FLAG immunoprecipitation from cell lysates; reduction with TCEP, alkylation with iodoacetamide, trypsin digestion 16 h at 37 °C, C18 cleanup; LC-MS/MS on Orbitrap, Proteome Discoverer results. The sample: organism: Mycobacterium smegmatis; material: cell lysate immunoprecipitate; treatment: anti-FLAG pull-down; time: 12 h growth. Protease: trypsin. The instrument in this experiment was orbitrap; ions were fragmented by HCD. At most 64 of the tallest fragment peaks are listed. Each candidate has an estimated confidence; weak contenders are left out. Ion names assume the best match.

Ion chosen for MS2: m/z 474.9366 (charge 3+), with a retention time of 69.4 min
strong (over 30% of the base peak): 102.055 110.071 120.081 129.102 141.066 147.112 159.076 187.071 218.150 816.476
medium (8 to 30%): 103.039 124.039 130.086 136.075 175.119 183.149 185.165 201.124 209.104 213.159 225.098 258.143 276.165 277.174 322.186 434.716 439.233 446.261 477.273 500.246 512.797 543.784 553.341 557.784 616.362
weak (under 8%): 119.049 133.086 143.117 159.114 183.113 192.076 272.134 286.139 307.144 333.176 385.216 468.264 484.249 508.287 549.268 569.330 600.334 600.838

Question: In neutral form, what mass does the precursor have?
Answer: First m/z − 1.00728, then × 3: 1421.788 Da.

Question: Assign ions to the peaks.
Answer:
- E immonium, 102.055
- H immonium, 110.071
- y1-H2O+, 129.102
- y1-NH3+, 130.086
- y1+, 147.112
- a2+, 159.076
- int(VL-CO), 185.165
- b2+, 187.071
- y2-NH3+, 201.124
- int(AH), 209.104
- int(VL), 213.159
- y2+, 218.150
- int(HS), 225.098
- a3+, 258.143
- b3+, 286.139
- int(LAH), 322.186
- y3+, 333.176
- y4+, 446.261
- y9-H2O++, 468.264
- y9++, 477.273
- y10++, 512.797
- y11++, 569.330
- y6+, 616.362
- y8+, 816.476

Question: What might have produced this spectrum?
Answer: {"GEVLAHSLGLLDAK": "very high, 99%"}

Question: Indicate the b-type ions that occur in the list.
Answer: b2 and b3.